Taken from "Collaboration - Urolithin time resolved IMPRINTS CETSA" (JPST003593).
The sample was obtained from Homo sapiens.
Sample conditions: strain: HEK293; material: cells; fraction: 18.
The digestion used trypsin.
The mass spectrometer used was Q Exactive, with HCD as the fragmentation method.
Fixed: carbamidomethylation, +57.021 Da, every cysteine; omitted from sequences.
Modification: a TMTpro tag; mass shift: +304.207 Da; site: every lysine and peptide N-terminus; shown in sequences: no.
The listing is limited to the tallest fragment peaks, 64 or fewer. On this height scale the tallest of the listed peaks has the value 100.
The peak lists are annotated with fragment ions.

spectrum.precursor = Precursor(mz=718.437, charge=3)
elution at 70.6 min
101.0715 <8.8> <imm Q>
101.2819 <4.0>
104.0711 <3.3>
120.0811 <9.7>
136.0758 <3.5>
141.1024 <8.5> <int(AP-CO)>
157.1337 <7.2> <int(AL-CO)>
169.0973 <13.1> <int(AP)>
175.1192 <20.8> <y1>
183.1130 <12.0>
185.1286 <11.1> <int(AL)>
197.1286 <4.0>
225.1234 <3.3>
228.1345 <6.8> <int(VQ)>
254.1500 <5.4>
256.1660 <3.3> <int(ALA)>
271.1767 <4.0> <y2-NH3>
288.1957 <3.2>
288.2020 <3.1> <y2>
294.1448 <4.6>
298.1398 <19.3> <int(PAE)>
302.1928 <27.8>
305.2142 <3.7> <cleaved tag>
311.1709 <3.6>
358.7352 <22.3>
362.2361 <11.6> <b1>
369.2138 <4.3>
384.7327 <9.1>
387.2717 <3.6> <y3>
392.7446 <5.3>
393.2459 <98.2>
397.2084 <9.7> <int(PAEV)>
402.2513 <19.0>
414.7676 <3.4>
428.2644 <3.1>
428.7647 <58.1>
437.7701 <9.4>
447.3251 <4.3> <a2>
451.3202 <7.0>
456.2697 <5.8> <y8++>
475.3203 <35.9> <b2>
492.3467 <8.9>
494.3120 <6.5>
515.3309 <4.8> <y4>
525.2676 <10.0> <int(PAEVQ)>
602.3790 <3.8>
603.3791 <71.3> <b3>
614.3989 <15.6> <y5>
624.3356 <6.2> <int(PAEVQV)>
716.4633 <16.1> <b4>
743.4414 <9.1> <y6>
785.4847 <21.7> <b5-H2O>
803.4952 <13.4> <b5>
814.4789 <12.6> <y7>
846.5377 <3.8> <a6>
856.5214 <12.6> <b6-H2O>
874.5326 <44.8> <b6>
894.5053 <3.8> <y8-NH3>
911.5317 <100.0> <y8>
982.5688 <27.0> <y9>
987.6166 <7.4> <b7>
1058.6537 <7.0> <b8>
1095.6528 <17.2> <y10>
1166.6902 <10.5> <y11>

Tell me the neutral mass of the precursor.
The calculation (m/z − 1.00728) × 3 returns 2152.289 Da.

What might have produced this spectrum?
#1 GLQLSALALAPAEVQVLR	99%

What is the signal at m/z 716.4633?
mz=716.4633; ion=b4; description=the first 4 residues (GLQL), charge 1+